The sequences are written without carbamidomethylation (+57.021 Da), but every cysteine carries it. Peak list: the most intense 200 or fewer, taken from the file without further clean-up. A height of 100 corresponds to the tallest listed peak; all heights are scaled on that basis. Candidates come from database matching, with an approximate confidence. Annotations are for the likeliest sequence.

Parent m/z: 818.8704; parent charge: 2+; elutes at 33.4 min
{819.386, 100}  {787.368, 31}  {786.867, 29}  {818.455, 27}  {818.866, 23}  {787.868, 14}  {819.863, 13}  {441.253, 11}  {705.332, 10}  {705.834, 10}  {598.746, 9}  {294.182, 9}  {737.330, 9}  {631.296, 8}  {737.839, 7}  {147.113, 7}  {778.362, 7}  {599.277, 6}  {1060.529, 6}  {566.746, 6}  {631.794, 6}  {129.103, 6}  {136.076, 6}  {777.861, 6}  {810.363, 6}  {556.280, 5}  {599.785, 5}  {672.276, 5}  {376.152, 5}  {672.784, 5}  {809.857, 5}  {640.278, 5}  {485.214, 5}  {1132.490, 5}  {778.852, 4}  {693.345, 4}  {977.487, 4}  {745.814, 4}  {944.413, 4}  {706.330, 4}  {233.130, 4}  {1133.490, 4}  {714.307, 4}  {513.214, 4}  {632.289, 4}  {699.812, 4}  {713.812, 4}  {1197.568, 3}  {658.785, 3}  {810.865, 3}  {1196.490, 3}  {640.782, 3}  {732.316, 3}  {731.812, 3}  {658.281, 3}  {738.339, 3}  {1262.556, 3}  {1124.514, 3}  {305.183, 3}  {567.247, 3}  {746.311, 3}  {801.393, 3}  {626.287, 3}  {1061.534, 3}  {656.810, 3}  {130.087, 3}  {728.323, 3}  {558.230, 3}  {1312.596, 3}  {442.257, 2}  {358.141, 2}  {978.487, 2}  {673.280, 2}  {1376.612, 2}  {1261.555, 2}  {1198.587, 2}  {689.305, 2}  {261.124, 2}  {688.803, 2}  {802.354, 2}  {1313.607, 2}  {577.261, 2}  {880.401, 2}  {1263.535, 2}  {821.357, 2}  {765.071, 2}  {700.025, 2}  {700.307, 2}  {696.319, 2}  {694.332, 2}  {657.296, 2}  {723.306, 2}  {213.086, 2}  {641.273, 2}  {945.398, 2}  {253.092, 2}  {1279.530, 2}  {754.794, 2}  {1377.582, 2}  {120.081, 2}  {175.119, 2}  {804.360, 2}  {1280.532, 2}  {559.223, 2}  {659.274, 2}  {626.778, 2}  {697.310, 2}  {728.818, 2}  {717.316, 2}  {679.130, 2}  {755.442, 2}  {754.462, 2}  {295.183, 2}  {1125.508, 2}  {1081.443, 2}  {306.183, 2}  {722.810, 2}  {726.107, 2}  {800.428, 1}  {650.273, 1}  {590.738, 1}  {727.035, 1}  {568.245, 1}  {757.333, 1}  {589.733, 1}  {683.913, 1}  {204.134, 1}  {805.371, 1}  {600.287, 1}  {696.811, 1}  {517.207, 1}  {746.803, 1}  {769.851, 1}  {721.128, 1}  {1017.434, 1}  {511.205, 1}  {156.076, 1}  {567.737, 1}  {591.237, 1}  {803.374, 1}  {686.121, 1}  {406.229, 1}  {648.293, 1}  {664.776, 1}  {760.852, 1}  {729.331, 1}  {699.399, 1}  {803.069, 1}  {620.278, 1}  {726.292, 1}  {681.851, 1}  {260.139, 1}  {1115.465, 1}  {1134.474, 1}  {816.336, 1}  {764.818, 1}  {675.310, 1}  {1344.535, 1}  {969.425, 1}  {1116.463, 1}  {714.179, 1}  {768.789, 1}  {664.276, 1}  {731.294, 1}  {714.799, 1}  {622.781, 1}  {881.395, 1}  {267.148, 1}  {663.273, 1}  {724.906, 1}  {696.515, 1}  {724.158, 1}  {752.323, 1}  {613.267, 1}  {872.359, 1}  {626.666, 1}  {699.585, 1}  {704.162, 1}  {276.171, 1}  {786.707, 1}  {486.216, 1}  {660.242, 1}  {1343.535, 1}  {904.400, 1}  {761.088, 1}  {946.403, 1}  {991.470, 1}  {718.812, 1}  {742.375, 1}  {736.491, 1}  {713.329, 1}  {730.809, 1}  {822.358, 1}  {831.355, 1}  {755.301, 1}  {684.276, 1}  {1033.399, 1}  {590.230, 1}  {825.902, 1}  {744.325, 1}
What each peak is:
y1 +K	147.113
y2 +F	294.182
y3 +F	441.253
y4 +D	556.280
y5 +H	693.345
y7 +K[+27.9949]Q	977.487
y8 +M[+15.9949]	1124.514
y9²⁺ +H	631.296
y10 +D	1376.612
y10²⁺	688.803
y11²⁺ +P	737.330
b2 +YP	261.124
b3 +D	376.152
b4 +H	513.214
b5 +M[+15.9949]	660.242
b6 +K[+27.9949]	816.336
b7 +Q	944.413
b8 +H	1081.443
b9 +D	1196.490
b9²⁺	598.746
b10 +F	1343.535
b10²⁺	672.276
b11²⁺ +F	745.814
y1-H2O	129.103
y1-NH3	130.087
y2-H2O	276.171
y6-H2O	803.374
y6-NH3	804.360
y8-CH4SO	1060.529
y9-NH3²⁺	622.781
y10-CH4SO²⁺	656.810
y11-CH4SO²⁺	705.332
y11-H2O²⁺	728.323
b3-H2O	358.141
b7-CH4SO	880.401
b9-CH4SO	1132.490
b9-H2O²⁺	589.733
b10-H2O²⁺	663.273
a2	233.130
a4	485.214
p-CH4SO²⁺	786.867
p-H2O²⁺	809.857
p-NH3²⁺	810.363
p²⁺	818.866
imm(F)	120.081
imm(Y)	136.076
y2 isotope	295.183
y3 isotope	442.257
a4 isotope	486.216
b9-H2O²⁺ isotope	590.230
y9²⁺ isotope	631.794
b10²⁺ isotope	672.784
b10²⁺ 2nd isotope	673.280
y10²⁺ isotope	689.305
y11-CH4SO²⁺ isotope	705.834
y11-CH4SO²⁺ 2nd isotope	706.330
y11-H2O²⁺ isotope	728.818
b11²⁺ isotope	746.311
p-CH4SO²⁺ isotope	787.368
p-CH4SO²⁺ 2nd isotope	787.868
p-NH3²⁺ isotope	810.865
y7 isotope	978.487
y8-CH4SO isotope	1061.534
y8 isotope	1125.508
b9-CH4SO isotope	1133.490
b10 isotope	1344.535
Best candidate: YPDHM[+15.9949]K[+27.9949]QHDFFK
How sure: 0.90
Modified residues: oxidation on M5 and formylation on K6 | Calculated monoisotopic mass: 1635.7140 Da | Mass error: +7.5 ppm | Matched intensity: 46% | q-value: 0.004 | Protein: Green fluorescent protein (GFP, P42212) | Taxon: Aequorea victoria

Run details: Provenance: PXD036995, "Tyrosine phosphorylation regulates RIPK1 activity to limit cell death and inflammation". Source species: Homo sapiens. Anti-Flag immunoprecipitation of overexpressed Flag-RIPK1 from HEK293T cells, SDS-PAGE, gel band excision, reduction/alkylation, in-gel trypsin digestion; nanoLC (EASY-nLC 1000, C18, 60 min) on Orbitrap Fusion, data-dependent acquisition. Sample details: strain: HEK293T; material: cells; genotype: overexpression of Flag-tagged human RIPK1; treatment: anti-Flag pull-down of Flag-RIPK1; extract: anti-Flag immunoprecipitate, in-gel tryptic digest. The protease here was trypsin. Measured on Orbitrap Fusion (HCD).